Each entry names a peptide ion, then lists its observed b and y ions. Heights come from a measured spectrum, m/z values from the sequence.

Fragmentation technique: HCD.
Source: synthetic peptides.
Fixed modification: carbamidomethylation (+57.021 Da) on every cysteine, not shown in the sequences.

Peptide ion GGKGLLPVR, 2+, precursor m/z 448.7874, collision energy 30
	654.430(1.000) <y6+>
	484.324(0.300) <y4+>
	371.240(0.280) <y3+>
	391.766(0.190) <y7++>
	597.408(0.190) <y5+>
	413.251(0.120) <b5+>
	175.119(0.100) <y1+>
	300.167(0.100) <b4+>
	526.335(0.090) <b6+>
	243.145(0.070) <b3+>
	420.277(0.050) <y8++>
	115.050(0.030) <b2+>
	722.456(0.020) <b8+>
	274.187(0.010) <y2+>

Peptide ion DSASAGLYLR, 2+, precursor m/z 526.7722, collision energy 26
	621.372(1.000) <y5+>
	779.441(0.980) <y7+>
	692.409(0.640) <y6+>
	850.478(0.340) <y8+>
	451.266(0.220) <y3+>
	203.066(0.180) <b2+>
	361.135(0.150) <b4+>
	274.103(0.140) <b3+>
	175.119(0.120) <y1+>
	564.350(0.110) <y4+>
	288.203(0.090) <y2+>
	425.743(0.070) <y8++>
	432.173(0.050) <b5+>
	469.259(0.030) <y9++>
	346.708(0.020) <y6++>
	489.194(0.020) <b6+>
	602.278(0.020) <b7+>

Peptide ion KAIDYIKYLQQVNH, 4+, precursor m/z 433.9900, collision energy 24
	369.188(1.000) <y3+>
	554.824(1.000) <b9++>
	428.250(0.910) <b4+>
	498.282(0.900) <b8++>
	156.077(0.740) <y1+>
	497.247(0.670) <y4+>
	270.120(0.660) <y2+>
	618.853(0.420) <b10++>
	515.277(0.380) <y8++>
	704.398(0.330) <b6+>
	313.223(0.220) <b3+>
	832.493(0.150) <b7+>
	571.819(0.140) <y9++>
	249.127(0.080) <y4++>
	412.904(0.080) <b10+++>
	200.139(0.060) <b2+>
	185.098(0.050) <y3++>
	625.305(0.040) <y5+>
	653.351(0.040) <y10++>
	682.882(0.040) <b11++>
	313.156(0.030) <y5++>
	352.703(0.030) <b6++>
	901.453(0.030) <y7+>
	416.750(0.020) <b7++>
	455.591(0.020) <b11+++>
	995.556(0.020) <b8+>
	214.629(0.010) <b4++>
	296.160(0.010) <b5++>

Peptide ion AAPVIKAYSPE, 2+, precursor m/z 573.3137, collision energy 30
	502.277(1.000) <y9++>
	245.113(0.940) <y2+>
	807.425(0.380) <y7+>
	332.145(0.150) <y3+>
	694.341(0.120) <y6+>
	906.493(0.120) <y8+>
	1003.546(0.090) <y9+>
	143.081(0.080) <b2+>
	901.514(0.060) <b9+>
	240.134(0.050) <b3+>
	339.203(0.040) <b4+>
	651.419(0.040) <b7+>
	452.287(0.020) <b5+>
	537.795(0.020) <y10++>
	566.246(0.020) <y5+>
	814.482(0.020) <b8+>

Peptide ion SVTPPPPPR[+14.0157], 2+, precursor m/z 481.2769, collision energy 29
	337.703(1.000) <y6++>
	289.176(0.440) <y5++>
	577.346(0.440) <y5+>
	674.398(0.370) <y6+>
	480.293(0.260) <y4+>
	187.108(0.140) <b2+>
	240.650(0.110) <y4++>
	388.227(0.080) <y7++>
	288.155(0.070) <b3+>
	775.446(0.060) <y7+>
	189.135(0.030) <y1+>
	383.240(0.030) <y3+>
	286.187(0.010) <y2+>

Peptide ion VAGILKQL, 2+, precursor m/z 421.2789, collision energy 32
	171.113(1.000) <b2+>
	388.255(0.740) <y3+>
	132.102(0.550) <y1+>
	228.134(0.460) <b3+>
	501.340(0.460) <y4+>
	260.160(0.390) <y2+>
	671.445(0.350) <y6+>
	742.482(0.310) <y7+>
	710.456(0.090) <b7+>
	291.702(0.060) <b6++>
	582.397(0.060) <b6+>
	454.302(0.050) <b5+>
	614.424(0.050) <y5+>

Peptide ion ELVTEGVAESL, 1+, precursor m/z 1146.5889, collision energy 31
	629.314(1.000) <b6+>
	243.134(0.688) <b2+>
	342.202(0.468) <b3+>
	728.383(0.468) <b7+>
	443.250(0.286) <b4+>
	799.420(0.286) <b8+>
	219.134(0.221) <y2+>
	572.293(0.156) <b5+>
	348.177(0.104) <y3+>
	419.214(0.104) <y4+>
	928.462(0.091) <b9+>
	704.346(0.078) <y7+>
	575.304(0.065) <y6+>
	805.394(0.065) <y8+>
	132.102(0.039) <y1+>

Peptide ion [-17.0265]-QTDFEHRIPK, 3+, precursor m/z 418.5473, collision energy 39
	244.166(1.000) <y2+>
	650.410(0.590) <y5+>
	325.708(0.570) <y5++>
	147.113(0.370) <y1+>
	513.351(0.370) <y4+>
	390.230(0.250) <y6++>
	779.452(0.230) <y6+>
	463.764(0.180) <y7++>
	213.087(0.150) <b2+>
	521.277(0.100) <y8++>
	357.250(0.070) <y3+>
	449.196(0.070) <b7++>
	257.179(0.040) <y4++>
	328.114(0.040) <b3+>
	897.385(0.030) <b7+>
	475.182(0.020) <b4+>
	741.284(0.020) <b6+>
	926.521(0.020) <y7+>

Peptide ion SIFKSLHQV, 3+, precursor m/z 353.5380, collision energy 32
	383.204(1.000) <y3+>
	583.320(0.894) <y5+>
	711.415(0.482) <y6+>
	246.145(0.247) <y2+>
	201.123(0.235) <b2+>
	356.211(0.224) <y6++>
	118.086(0.200) <y1+>
	429.745(0.153) <y7++>
	496.288(0.118) <y4+>
	858.483(0.082) <y7+>
	476.287(0.047) <b4+>
	676.403(0.035) <b6+>

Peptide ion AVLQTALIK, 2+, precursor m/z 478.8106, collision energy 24
	786.508(1.000) <y7+>
	393.758(0.660) <y7++>
	171.113(0.450) <b2+>
	673.424(0.440) <y6+>
	545.366(0.270) <y5+>
	284.197(0.090) <b3+>
	147.113(0.070) <y1+>
	443.292(0.050) <y8++>
	444.318(0.050) <y4+>
	260.197(0.030) <y2+>
	373.281(0.030) <y3+>
	337.216(0.020) <y6++>
	412.255(0.020) <b4+>
	697.424(0.020) <b7+>
	584.340(0.010) <b6+>
	810.508(0.010) <b8+>
	885.577(0.010) <y8+>

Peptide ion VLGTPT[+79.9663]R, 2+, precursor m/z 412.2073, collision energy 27
	611.255(1.000) <y5+>
	213.160(0.940) <b2+>
	724.339(0.460) <y6+>
	175.119(0.180) <y1+>
	453.186(0.120) <y3+>
	270.181(0.100) <b3+>
	554.233(0.070) <y4+>
	371.229(0.050) <b4+>
	362.673(0.030) <y6++>
	277.620(0.020) <y4++>